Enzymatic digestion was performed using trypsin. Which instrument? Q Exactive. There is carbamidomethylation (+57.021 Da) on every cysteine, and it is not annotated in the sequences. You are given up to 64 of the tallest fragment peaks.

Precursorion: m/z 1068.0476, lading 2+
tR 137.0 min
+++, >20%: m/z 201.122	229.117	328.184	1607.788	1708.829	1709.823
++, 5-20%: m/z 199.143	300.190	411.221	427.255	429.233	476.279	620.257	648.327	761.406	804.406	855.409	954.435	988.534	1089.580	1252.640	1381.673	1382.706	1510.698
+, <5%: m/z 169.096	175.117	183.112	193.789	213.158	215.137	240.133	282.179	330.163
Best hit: VEVVTPEEYTGGIIGDLTSR
Conf.: very strong
Precursor error: +0.6 ppm | Matched intensity: 84% | Cleavages seen: 12 of 19 | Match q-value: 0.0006
Peak labels:
175.117: y(1)
476.279: y(4)
648.327: y(6)
761.406: y(7)
988.534: y(10)
1089.580: y(11)
1252.640: y(12)
1381.673: y(13)
1607.788: y(15)
804.406: y(15)(2+)
1708.829: y(16)
229.117: b(2)
328.184: b(3)
427.255: b(4)
201.122: a(2)
300.190: a(3)
199.143: internal-VV
215.137: internal-LT
330.163: internal-DLT
429.233: internal-EVVT
1709.823: y(16) iso1